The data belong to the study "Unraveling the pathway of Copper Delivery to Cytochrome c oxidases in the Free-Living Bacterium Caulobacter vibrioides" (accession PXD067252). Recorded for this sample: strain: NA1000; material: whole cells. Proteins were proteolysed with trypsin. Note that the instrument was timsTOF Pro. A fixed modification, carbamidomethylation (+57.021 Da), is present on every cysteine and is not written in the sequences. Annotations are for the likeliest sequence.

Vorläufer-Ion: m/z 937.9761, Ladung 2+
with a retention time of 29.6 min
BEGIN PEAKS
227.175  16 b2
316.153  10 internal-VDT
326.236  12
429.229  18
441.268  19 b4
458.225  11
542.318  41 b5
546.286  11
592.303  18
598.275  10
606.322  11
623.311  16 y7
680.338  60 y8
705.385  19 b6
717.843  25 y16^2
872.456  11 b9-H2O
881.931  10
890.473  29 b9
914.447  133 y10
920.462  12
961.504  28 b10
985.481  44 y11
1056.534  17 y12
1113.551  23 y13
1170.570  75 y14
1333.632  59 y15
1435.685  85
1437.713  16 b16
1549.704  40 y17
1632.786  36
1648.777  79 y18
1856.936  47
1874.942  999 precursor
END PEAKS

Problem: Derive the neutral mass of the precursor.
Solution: M = (m/z − 1.00728) × 2 = 1873.938 Da.

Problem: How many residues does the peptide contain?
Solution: 20 amino acid residues.

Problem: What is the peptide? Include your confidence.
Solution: IIVDTYGGAAPHGGGAFSGK
Confidence: very high, 99%
Next best: -

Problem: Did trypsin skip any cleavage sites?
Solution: Zero.

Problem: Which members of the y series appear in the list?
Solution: y7, y8, y10, y11, y12, y13, y14, y15, y16, y17 and y18.

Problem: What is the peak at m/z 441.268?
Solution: m/z 441.268 is b4: the first 4 residues (IIVD), charge 1+.

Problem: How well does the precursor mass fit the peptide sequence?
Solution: By calculation the m/z is 937.9734, which means an error of +2.9 ppm.